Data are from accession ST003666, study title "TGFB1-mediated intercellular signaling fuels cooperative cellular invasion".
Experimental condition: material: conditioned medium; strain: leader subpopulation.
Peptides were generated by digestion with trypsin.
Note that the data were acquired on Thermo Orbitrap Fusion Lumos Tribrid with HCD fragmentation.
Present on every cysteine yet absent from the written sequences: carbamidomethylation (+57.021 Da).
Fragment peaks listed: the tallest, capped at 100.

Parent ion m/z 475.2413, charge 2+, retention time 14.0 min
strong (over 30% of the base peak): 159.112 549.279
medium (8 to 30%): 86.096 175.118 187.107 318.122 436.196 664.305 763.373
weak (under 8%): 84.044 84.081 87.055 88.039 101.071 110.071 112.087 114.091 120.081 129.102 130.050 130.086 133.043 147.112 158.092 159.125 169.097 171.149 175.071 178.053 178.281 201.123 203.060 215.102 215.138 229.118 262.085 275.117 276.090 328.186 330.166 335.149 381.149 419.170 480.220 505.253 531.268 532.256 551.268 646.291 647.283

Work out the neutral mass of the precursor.
948.468 Da, the result of (m/z minus 1.00728) times 2.

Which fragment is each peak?
175.118 [y1 +R], 335.149 [y2 +C], 436.196 [y3 +T], 549.279 [y4 +L], 664.305 [y5 +D], 763.373 [y6 +V], 187.107 [b2 +SV], 158.092 [y1-NH3], 318.122 [y2-NH3], 419.170 [y3-NH3], 531.268 [y4-H2O], 532.256 [y4-NH3], 646.291 [y5-H2O], 647.283 [y5-NH3], 169.097 [b2-H2O], 159.112 [a2], 201.123 [DL-CO internal], 215.102 [VD internal], 215.138 [LT internal], 229.118 [DL internal], 262.085 [TC internal], 328.186 [VDL internal], 330.166 [DLT internal], 86.096 [Imm-L/I], 88.039 [Imm-D], 112.087 [Imm-R-NH3], 133.043 [Imm-C(cam)]

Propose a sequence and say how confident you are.
SVVDLTCR (prob. 99%)

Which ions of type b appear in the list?
b2.

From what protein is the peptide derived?
Glyceraldehyde-3-phosphate dehydrogenase (GAPDH, P04406), residues 241 to 248 (shared; other genes: 1).

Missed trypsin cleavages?
No missed cleavages.